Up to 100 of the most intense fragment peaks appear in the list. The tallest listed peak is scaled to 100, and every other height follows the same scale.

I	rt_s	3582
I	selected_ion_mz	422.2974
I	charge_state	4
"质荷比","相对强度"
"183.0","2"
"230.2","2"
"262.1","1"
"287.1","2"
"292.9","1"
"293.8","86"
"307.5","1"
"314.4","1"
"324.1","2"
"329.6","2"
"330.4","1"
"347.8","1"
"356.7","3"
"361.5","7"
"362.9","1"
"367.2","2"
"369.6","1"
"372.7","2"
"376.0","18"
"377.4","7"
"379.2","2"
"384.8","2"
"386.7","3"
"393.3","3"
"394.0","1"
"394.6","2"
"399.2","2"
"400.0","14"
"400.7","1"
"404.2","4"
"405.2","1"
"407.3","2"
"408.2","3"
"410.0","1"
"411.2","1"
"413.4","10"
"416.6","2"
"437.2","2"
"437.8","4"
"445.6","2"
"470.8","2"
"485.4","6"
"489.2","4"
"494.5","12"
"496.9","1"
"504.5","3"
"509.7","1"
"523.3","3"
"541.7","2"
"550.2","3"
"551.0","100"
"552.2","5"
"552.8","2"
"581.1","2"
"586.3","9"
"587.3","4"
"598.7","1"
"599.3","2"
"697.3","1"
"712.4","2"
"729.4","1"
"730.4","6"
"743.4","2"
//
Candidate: [TMT6plex]-K[TMT6plex]ITVSIPLK[TMT6plex]
Certainty: probable, 95%
Elemental formula: C71[13C]12H147N14[15N]3O18 | Calculated mass: 1685.1424 Da | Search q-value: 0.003 | Neutral mass: 1685.160 Da | Order not shown by the fragments: K1-S5
Fragment matches: y1+ = 376.0, y2+ = 489.2, y3+ = 586.3, y3++ = 293.8, b5++ = 494.5, b6++ = 551.0

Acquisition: The sample derives from Escherichia coli. Sample conditions: strain: DH5-alpha; material: cell lysate digest; medium: LB broth. Cleaved with trypsin. Mass spectrometer Orbitrap Fusion, fragmentation CID. Fragments were measured at unit resolution, so match them within 0.5 m/z.